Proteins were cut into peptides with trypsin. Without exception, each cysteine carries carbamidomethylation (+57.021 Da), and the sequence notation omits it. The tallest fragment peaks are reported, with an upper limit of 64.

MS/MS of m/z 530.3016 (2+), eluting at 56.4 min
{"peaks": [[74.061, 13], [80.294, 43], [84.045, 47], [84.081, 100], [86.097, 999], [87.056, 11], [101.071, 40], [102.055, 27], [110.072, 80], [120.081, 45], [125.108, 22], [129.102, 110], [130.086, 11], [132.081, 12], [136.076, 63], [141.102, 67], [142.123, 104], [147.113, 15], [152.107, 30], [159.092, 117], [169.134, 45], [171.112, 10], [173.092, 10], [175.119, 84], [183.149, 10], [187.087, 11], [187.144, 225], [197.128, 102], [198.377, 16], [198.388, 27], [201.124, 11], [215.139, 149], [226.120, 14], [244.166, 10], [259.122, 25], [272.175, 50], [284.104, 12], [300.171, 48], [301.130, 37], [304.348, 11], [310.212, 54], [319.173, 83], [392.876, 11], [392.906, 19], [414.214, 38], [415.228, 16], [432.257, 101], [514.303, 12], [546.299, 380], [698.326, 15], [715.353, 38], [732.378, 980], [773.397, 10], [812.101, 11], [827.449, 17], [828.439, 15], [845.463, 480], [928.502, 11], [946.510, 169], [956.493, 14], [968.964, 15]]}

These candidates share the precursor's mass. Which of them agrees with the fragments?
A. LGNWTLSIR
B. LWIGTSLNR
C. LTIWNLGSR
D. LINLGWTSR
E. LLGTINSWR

It is C, LTIWNLGSR. The b and y ion matches total 3 for A, 3 for B, 9 for C, 2 for D and 2 for E.

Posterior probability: 0.99
Explained peaks: 74.06 is Imm-T, 86.10 is Imm-L/I, 87.06 is Imm-N, 159.09 is Imm-W, 171.11 is internal LG, 175.12 is y1, 187.14 is a2, 197.13 is b2-H2O, 215.14 is b2, 272.18 is internal IW-CO, 300.17 is internal IW, 301.13 is internal WN, 310.21 is b3-H2O, 319.17 is y3, 414.21 is internal IWN, 415.23 is y4-NH3, 432.26 is y4, 514.30 is b4, 546.30 is y5, 715.35 is y6-NH3, 732.38 is y6, 827.45 is y7-H2O, 828.44 is y7-NH3, 845.46 is y7, 928.50 is y8-H2O, 946.51 is y8